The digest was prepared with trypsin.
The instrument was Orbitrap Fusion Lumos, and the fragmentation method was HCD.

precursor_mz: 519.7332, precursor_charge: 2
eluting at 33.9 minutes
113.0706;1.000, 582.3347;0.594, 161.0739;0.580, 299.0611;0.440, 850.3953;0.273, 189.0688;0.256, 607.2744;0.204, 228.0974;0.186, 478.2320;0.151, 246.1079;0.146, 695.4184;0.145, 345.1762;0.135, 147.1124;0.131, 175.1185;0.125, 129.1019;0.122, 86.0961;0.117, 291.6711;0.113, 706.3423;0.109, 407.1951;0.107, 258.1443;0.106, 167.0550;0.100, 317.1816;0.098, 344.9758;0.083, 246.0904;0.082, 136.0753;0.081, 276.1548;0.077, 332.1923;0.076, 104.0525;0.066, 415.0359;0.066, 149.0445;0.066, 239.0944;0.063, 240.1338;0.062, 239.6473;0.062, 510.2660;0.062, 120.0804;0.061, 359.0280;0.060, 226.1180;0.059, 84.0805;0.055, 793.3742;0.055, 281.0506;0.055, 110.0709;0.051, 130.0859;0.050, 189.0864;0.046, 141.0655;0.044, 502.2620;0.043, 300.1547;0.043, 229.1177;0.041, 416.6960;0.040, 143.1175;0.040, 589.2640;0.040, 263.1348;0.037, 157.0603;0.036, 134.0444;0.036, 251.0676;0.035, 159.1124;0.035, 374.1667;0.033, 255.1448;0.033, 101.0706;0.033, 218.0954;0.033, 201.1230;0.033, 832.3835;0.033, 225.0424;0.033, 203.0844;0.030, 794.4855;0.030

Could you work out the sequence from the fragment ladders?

Neutral precursor mass: 1037.452 Da, from m/z 519.7332 at charge 2+.

Take water plus a proton (19.018) as the start and read the y series from the C-terminus:
y1 147.1124: +128.0946 = K
y2 276.1548: +129.0424 = E
y3 407.1951: +131.0403 = M
y4 478.2320: +71.0369 = A
y5 607.2744: +129.0424 = E
y6 706.3423: +99.0679 = V
y7 793.3742: +87.0319 = S
y8 850.3953: +57.0211 = G
Taking the last y ion from MH+ leaves 188.06 = a gap consistent with G + M, or S + T

b-ion series, N-terminus onward, starting at 1.007 (a proton):
b2 189.0688: +188.0615 = a gap consistent with G + M, or S + T
b3 246.0904: +57.0216 = G

Sequence with mass gaps: [188.0615 Da]GSVEAMEK.

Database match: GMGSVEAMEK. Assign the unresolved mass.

GM accounts for the 188.0615 gap (calc. 188.062).
Total: 1037.452 Da calculated, 1037.452 Da from the precursor.

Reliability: 0.99
Annotated peaks:
84.0805 → imm(K-NH3)
104.0525 → imm(M)
129.1019 → y1-H2O
130.0859 → y1-NH3
147.1124 → y1
161.0739 → a2
189.0688 → b2
218.0954 → a3
246.0904 → b3
258.1443 → y2-H2O
276.1548 → y2
300.1547 → int(VEA)
407.1951 → y3
416.6960 → y8-H2O(2+)
478.2320 → y4
589.2640 → y5-H2O
607.2744 → y5
706.3423 → y6
793.3742 → y7
832.3835 → y8-H2O
850.3953 → y8